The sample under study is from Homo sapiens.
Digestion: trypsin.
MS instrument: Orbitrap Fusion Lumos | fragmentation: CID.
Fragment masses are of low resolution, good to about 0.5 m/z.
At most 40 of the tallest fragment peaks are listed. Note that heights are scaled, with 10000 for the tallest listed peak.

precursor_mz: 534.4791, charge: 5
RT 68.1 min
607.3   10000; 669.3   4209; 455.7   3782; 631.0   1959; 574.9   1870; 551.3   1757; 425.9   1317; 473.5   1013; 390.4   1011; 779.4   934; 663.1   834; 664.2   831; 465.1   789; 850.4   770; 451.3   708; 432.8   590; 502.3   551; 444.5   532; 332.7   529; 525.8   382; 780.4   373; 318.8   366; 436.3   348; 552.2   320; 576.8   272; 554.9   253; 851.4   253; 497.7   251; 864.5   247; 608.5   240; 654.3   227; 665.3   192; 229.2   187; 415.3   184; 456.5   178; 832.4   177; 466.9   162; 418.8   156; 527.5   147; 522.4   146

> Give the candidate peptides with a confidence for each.
[+304.2071]-MDIDAPDVDVHGPDWHLK[+304.2071]
ID confidence: 99%

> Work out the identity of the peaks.
  390.4 b4(2+)
  425.9 b5(2+)
  436.3 b1
  444.5 y4(2+)
  451.3 y1
  551.3 b2
  552.2 b2 13C
  574.9 y12(3+)
  607.3 y13(3+)
  631.0 y14(3+)
  663.1 y15-18(3+)
  669.3 y15(3+)
  779.4 b4
  780.4 b4 13C
  850.4 b5
  851.4 b5 13C

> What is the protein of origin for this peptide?
Neuroblast differentiation-associated protein AHNAK (AHNAK, Q09666), residues 2030 to 2047.

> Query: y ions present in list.
y1, y4, y12, y13, y14 and y15.